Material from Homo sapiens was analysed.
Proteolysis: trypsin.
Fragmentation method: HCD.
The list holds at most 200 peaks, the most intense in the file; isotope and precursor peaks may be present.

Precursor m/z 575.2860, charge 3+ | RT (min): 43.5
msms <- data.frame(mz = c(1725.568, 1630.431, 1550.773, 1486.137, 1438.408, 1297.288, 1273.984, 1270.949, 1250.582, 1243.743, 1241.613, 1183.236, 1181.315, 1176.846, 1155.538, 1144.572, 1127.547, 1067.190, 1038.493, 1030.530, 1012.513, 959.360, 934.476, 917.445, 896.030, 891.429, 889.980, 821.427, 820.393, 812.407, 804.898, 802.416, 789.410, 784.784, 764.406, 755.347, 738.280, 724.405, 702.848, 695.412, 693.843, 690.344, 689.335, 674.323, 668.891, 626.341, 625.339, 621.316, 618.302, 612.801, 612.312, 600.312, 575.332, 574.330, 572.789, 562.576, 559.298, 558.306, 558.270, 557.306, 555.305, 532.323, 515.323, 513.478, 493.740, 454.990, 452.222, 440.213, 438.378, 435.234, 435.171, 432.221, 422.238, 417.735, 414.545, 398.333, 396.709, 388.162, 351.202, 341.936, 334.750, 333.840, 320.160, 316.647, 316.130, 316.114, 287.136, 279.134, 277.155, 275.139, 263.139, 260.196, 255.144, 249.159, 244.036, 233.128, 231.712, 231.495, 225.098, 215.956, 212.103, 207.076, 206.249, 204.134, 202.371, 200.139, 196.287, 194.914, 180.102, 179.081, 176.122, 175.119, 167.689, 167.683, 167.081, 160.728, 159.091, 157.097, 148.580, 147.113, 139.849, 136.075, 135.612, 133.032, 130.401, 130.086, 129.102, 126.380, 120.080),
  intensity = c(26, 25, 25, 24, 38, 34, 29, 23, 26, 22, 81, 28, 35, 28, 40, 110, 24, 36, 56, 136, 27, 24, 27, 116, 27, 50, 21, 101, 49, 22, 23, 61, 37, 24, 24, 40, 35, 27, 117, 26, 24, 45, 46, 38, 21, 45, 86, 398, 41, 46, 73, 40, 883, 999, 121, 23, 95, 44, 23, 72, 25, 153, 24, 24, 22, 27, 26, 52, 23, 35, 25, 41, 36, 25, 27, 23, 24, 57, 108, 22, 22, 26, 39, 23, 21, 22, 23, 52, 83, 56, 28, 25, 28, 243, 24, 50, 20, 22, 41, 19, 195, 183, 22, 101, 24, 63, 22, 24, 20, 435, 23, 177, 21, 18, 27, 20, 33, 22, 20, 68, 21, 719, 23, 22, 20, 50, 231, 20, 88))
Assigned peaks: {"147.113": "y(1) +K", "204.134": "y(2) +G", "351.202": "y(3) +F", "422.238": "y(4) +A", "559.298": "y(5) +H", "674.323": "y(6) +D", "802.416": "y(7) +K", "917.445": "y(8) +D", "1030.530": "y(9) +I", "1144.572": "y(10) +N", "572.789": "y(10)^2", "1241.613": "y(11) +P", "621.316": "y(11)^2", "414.545": "y(11)^3", "702.848": "y(12)^2 +Y", "207.076": "b(1) +(carb)-Y", "320.160": "b(2) +L", "129.102": "y(1)-H2O", "130.086": "y(1)-NH3", "1012.513": "y(9)-H2O", "1127.547": "y(10)-NH3", "612.312": "y(11)-H2O^2", "612.801": "y(11)-NH3^2", "693.843": "y(12)-H2O^2", "179.081": "a(1)", "212.103": "int(PN)", "249.159": "int(LY-CO)", "277.155": "int(LY)", "440.213": "int(PNID)", "452.222": "int(KDHA)", "120.080": "immonium F", "136.075": "immonium Y"}
Proposed peptide: (carb)-YLYPNIDKDHAFGK
Match probability: 99%
Modifications: carbamylation on the N-terminus
Cleavages seen: 13 of 13
Taxon: Homo sapiens